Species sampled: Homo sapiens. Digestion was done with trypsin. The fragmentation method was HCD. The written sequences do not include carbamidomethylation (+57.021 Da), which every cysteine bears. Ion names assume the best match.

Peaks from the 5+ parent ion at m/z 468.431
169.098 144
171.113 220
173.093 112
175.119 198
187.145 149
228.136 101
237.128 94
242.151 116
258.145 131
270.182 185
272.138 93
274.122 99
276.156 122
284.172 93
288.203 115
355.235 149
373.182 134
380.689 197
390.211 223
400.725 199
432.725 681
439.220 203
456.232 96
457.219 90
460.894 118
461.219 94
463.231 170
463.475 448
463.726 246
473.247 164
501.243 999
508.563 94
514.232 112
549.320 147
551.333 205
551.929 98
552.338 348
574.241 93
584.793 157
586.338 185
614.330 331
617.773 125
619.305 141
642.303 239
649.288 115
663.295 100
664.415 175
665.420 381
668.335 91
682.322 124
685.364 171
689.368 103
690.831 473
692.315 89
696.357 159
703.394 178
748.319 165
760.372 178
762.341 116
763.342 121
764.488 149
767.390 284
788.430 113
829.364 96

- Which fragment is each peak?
  276.156: y2 +EK, 439.220: y3 +Y, 689.368: y5 +HI, 788.430: y6 +V, 584.793: y9²⁺ +NHE, 642.303: y10²⁺ +N[+0.9840], 690.831: y11²⁺ +P, 460.894: y11³⁺, 514.232: y12³⁺ +C, 551.929: y13³⁺ +I, 272.138: b2 +DR, 373.182: b3 +T, 501.243: b4 +Q, 614.330: b5 +I, 685.364: b6 +A, 258.145: y2-H2O, 682.322: y11-NH3²⁺, 762.341: y12-NH3²⁺, 668.335: b6-NH3, 473.247: a4

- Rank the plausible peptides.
  1) DRTQIAICPN[+0.9840]NHEVHIYEK (fairly high, 85%)
2) DRTQIAICPNN[+0.9840]HEVHIYEK (very low, 15%)

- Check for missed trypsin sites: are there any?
  1 (after R2).

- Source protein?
  Actin-related protein 2/3 complex subunit 1B (ARPC1B, O15143), residues 19 to 37.

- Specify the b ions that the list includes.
  b2, b3, b4, b5 and b6.